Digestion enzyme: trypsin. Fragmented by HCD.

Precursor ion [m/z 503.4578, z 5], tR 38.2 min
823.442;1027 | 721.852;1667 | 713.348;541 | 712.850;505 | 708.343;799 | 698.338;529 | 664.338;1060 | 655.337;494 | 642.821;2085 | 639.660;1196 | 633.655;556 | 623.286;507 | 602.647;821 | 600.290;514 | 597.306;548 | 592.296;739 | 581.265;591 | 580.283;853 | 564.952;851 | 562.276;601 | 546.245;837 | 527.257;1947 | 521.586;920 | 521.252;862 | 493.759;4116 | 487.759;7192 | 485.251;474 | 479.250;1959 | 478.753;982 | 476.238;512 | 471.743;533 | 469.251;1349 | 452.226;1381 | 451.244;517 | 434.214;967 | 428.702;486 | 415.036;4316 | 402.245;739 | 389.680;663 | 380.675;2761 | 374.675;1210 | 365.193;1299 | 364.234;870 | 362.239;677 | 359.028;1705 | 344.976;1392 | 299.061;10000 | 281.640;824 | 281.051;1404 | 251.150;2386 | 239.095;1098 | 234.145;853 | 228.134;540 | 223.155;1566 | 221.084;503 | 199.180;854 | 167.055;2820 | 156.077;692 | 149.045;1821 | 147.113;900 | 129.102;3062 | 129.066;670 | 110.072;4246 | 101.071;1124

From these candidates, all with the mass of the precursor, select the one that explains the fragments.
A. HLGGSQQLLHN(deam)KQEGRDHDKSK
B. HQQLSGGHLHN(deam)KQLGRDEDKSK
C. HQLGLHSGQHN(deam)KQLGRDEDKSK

HLGGSQQLLHN(deam)KQEGRDHDKSK (A).

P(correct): 98%
Annotation: 110.072 Imm-H | 129.102 y1-H2O | 251.150 b2 | 527.257 y13 3+ | 721.852 y12 2+ | 223.155 a2 | 452.226 b5 | 365.193 b4 | 101.071 Imm-Q | 664.338 y11 2+ | 434.214 b5-H2O | 147.113 y1 | 364.234 internal-LLH | 234.145 y2 | 580.283 b6 | 564.952 y14 3+ | 281.640 b6-H2O 2+ | 602.647 y15 3+ | 708.343 b7 | 362.239 y3 | 562.276 b6-H2O | 713.348 y12-H2O 2+ isotope | 228.134 internal-LGG | 471.743 y8 2+ | 600.290 y10 2+ | 712.850 y12-H2O 2+ | 655.337 y11-H2O 2+